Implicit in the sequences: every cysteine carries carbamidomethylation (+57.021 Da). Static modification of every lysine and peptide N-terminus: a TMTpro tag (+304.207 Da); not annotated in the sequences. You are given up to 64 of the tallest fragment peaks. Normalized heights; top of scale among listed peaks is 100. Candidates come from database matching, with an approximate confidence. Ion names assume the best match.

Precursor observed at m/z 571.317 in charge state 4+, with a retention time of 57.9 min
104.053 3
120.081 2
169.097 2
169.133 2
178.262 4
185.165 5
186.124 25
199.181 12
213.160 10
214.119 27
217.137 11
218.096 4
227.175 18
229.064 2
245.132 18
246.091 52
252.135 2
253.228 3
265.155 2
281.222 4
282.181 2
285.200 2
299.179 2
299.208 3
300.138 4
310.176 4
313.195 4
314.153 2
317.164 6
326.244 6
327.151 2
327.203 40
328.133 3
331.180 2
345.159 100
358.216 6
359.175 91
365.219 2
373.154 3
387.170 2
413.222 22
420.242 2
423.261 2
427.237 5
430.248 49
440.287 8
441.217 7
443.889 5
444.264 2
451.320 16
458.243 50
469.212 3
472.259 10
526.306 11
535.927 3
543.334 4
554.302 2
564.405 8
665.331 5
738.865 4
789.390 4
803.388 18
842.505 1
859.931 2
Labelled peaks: 451.32 (y1 +K), 564.41 (y2 +I), 420.24 (b1 +D), 665.33 (b8^2), 443.89 (b8^3), 738.87 (b9^2 +F), 803.39 (b10^2 +E), 535.93 (b10^3), 859.93 (b11^2 +I), 526.31 (y6-NH3^2), 104.05 (imm M), 120.08 (imm F)
Match: DMQLHREDFEIIK (0.90)
Mods: only the fixed ones
Elemental formula: C89[13C]14H166N22[15N]4O29S
Monoisotopic mass: 2281.2386 Da
Bonds covered: 6 of 12
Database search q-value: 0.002
Protein match: Serine/threonine-protein kinase MRCK beta (Cdc42bpb, Q7TT50)
Residues: 68-80
Species: Mus musculus
Measured neutral mass: 2281.239 Da

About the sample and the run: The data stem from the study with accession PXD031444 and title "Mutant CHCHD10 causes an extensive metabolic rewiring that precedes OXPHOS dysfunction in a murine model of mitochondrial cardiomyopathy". Origin (species): Mus musculus. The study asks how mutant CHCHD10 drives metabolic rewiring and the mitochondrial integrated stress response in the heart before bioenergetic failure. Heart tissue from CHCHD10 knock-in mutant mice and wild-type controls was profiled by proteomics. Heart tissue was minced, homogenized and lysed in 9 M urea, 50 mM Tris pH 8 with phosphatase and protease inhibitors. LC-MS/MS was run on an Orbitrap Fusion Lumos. The sample: material: heart. Digestion was done with trypsin. Instrument: Orbitrap Fusion Lumos (fragmentation by HCD).